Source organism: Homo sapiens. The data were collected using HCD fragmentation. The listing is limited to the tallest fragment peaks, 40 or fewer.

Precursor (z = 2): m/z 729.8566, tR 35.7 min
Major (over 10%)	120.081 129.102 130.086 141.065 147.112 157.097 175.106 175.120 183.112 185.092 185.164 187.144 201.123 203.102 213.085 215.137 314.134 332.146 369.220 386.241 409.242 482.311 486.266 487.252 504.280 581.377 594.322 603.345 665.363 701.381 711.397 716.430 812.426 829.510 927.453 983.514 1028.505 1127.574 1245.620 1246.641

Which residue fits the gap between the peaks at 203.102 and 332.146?
Delta = 129.044; match: glutamate (E) (residue mass 129.043).

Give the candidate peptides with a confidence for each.
TTEVTDFAGQYVK, almost certain

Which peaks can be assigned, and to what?
120.081 [imm. F] | 129.102 [y1-H2O+] | 130.086 [y1-NH3+] | 147.112 [y1+] | 175.106 [a2+] | 183.112 [int VT-H2O] | 185.092 [b2-H2O+] | 201.123 [int VT] | 203.102 [b2+] | 314.134 [b3-H2O+] | 332.146 [b3+] | 409.242 [y3+] | 594.322 [y5+] | 665.363 [y6+] | 812.426 [y7+] | 927.453 [y8+] | 1028.505 [y9+] | 1127.574 [y10+]
Probably co-isolated: VLDDGELLVQQTK/2 at m/z 729.39, with 504.280 [y4+] | 603.345 [y5+] | 716.430 [y6+] | 829.510 [y7+] | 1245.620 [y11+]